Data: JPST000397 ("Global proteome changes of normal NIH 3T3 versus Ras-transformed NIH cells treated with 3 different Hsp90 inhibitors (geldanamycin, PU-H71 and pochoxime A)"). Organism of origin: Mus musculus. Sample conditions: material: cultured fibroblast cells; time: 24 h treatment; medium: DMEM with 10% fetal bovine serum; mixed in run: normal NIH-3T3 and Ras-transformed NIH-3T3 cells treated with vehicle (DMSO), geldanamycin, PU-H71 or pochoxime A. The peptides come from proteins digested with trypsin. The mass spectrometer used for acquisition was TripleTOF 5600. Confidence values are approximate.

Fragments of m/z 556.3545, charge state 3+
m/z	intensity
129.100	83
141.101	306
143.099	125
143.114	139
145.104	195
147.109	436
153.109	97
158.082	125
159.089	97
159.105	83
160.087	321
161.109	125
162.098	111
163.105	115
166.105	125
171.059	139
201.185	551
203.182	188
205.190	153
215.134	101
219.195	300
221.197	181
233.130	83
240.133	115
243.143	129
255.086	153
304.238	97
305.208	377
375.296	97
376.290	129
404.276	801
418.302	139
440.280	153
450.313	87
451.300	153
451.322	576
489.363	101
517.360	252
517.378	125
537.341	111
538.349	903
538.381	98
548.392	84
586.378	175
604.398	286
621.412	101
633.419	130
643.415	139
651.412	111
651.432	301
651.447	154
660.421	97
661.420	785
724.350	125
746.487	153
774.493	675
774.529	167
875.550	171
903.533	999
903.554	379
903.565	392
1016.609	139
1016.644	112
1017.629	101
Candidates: {"[+304.2054]-VLSGLEILSK[+304.2054]": "99%"}
Chemical formula: C62[13C]14H135N17[15N]2O21
Precursor mass error: -4.4 ppm
Explained intensity: 41%
Backbone bonds with an ion: 9 of 9
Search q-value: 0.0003
From protein: Phosphatidylinositol 3,4,5-trisphosphate 5-phosphatase 2 (Inppl1, Q6P549)
Location: 225-234
Residues the ladder does not order: none
Annotation:
y1 451.322
y2 538.349
y3 651.432
b1 404.276
b2 517.360
b3 604.398
b4 661.420
b5 774.493
b6 903.554
b7 1016.644
y3-18 633.419
y5-18 875.550
b3-18 586.378
b4-18 643.415
a1 376.290
a2 489.363